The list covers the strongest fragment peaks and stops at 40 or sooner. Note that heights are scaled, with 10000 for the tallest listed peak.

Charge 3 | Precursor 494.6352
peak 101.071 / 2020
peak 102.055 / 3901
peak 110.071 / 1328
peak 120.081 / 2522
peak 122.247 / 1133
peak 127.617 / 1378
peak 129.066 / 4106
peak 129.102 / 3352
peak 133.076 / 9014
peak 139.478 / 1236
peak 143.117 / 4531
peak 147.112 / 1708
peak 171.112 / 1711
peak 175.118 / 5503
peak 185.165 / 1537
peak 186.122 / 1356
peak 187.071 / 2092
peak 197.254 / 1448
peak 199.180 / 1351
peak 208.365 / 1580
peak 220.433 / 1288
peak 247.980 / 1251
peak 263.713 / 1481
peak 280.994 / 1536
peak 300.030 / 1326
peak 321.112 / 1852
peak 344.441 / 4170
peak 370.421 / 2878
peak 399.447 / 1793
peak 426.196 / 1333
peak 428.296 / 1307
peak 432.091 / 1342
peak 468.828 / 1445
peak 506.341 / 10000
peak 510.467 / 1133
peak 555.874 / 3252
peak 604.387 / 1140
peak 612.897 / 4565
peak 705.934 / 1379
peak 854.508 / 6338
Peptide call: AGENVGVLLRGIKR (99%)
Molecular formula: C64H116N22O18 | Calculated mass: 1480.8838 Da | Explained intensity: 36% | Cleavages seen: 7 of 13 | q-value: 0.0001
Assignments:
ion	m/z
a2	101.07
immonium E	102.06
b2	129.07
y1	175.12
y7²⁺	428.30
y9²⁺	506.34
y10²⁺	555.87
y11-NH3²⁺	604.39
y11²⁺	612.90
y13²⁺	705.93

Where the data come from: Proteins were digested with trypsin. Instrument = Q Exactive.